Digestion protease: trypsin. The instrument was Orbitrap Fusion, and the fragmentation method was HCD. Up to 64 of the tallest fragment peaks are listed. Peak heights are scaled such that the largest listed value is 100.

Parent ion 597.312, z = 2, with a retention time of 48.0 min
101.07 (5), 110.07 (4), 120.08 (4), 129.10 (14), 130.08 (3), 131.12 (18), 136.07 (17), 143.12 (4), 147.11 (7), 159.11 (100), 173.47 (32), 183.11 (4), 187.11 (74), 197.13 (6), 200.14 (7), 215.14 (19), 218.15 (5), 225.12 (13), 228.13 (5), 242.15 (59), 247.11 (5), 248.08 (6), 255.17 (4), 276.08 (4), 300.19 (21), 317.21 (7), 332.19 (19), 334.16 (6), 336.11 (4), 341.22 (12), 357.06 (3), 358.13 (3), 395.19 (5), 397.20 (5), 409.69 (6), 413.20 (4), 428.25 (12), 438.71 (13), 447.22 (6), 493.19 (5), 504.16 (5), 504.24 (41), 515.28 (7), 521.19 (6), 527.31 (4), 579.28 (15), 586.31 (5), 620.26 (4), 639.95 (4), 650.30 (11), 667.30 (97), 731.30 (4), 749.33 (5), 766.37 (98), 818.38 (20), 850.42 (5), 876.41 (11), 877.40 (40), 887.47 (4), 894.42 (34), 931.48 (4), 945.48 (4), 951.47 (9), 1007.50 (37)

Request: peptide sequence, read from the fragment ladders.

Precursor neutral mass is 1192.609 Da (m/z 597.312, charge state 2+).

y series | from C-terminus | start H2O + H+ (19.018):
y1 147.11: +128.09 = K
y2 218.15: +71.04 = A
y3 332.19: +114.04 = N
y4 447.22: +115.03 = D
y5 504.24: +57.02 = G
y6 667.30: +163.06 = Y
y7 766.37: +99.07 = V
y8 894.42: +128.05 = Q
y9 1007.50: +113.08 = L/I
Delta mass, final y ion to intact peptide (MH+): 186.12 = perhaps S + V (order unknown)

Here is the b series, read from the N-terminus and starting from a proton (1.007):
b2 187.11: +186.10 = perhaps S + V (order unknown)
b3 300.19: +113.08 = L/I
b4 428.25: +128.06 = Q
b5 527.31: +99.06 = V

That gives (186.10 Da)LQVYGDNAK; these steps do not settle the rest. L = Leu or Ile.

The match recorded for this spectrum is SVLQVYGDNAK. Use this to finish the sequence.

186.10 = SV (calculated 186.100)
Whole peptide: calculated 1192.609 Da, measured 1192.609.

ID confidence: secure, 99%
Fragment matches:
  147.11 y1
  218.15 y2
  332.19 y3
  447.22 y4
  504.24 y5
  667.30 y6
  334.16 y6++
  766.37 y7
  894.42 y8
  1007.50 y9
  187.11 b2
  300.19 b3
  428.25 b4
  527.31 b5
  129.10 y1-H2O
  130.08 y1-NH3
  200.14 y2-H2O
  749.33 y7-NH3
  876.41 y8-H2O
  877.40 y8-NH3
  438.71 y8-H2O++
  159.11 a2
  228.13 internal QV
  242.15 internal LQ
  336.11 internal YGD
  341.22 internal VLQ
  358.13 internal GDNA
  101.07 imm(Q)
  136.07 imm(Y)